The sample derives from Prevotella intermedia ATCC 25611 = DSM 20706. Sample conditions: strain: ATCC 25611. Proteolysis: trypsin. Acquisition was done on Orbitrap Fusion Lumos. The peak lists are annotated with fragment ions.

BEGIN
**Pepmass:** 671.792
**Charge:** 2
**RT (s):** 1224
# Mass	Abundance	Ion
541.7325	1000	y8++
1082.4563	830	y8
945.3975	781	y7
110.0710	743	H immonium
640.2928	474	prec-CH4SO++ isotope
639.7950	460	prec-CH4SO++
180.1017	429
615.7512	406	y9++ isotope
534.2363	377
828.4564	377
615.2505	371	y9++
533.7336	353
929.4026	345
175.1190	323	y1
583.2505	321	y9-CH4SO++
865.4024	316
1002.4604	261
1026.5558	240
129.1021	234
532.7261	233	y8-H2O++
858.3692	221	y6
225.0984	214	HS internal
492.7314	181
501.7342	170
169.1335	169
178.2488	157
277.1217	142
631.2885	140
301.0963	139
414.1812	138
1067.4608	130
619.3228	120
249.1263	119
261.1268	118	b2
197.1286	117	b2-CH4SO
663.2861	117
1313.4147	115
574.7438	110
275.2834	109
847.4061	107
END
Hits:
1. IM(+15.99)HSEM(+31.99)EYVR (fairly confident)
Modifications: oxidation on M2 and dioxidation on M6; Monoisotopic mass: 1341.5693 Da; Intensity explained: 56%; Backbone bonds with an ion: 5 of 9; Measured neutral mass: 1341.569 Da